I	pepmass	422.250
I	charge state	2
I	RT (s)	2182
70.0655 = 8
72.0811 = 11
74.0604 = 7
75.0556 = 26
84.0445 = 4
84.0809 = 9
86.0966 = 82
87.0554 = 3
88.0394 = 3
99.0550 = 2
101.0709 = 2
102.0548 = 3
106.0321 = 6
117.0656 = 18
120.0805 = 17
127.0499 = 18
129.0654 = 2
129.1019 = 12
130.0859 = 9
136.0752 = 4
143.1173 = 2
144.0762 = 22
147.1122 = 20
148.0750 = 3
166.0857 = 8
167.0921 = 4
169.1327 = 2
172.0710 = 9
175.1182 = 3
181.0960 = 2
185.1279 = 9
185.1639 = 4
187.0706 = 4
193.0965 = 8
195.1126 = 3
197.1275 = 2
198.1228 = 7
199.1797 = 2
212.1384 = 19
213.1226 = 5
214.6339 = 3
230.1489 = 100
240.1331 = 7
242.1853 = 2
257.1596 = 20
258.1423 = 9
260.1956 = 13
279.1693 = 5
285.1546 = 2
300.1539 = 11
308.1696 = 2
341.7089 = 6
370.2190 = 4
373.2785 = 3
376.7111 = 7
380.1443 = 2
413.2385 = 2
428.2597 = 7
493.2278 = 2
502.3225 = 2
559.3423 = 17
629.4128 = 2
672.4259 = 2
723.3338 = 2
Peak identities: 147.1122 is y1, 260.1956 is y2, 373.2785 is y3, 502.3225 is y4, 559.3423 is y5, 672.4259 is y6, 172.0710 is b1, 285.1546 is b2, 129.1019 is y1-H2O, 130.0859 is y1-NH3, 242.1853 is y2-H2O, 144.0762 is a1, 257.1596 is a2, 413.2385 is p-H2O 2+, 300.1539 is internal LGE, 84.0445 is Imm-E-H2O, 84.0809 is Imm-K-NH3, 86.0966 is Imm-L/I, 87.0554 is Imm-N, 102.0548 is Imm-E
What it could be:
  [Carbamidomethyl]-NLGEILK	90%
Modified residues: carbamidomethylation on the N-terminus; Matched intensity: 40%; Bond coverage: 6 of 6; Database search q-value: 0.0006; Observed mass: 842.485 Da; Order not shown by the fragments: none

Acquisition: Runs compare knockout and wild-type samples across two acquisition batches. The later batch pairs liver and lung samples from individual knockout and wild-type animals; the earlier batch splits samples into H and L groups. Conditions of this sample: genotype: wild type; material: liver. The protease here was trypsin. Fragmentation technique: HCD.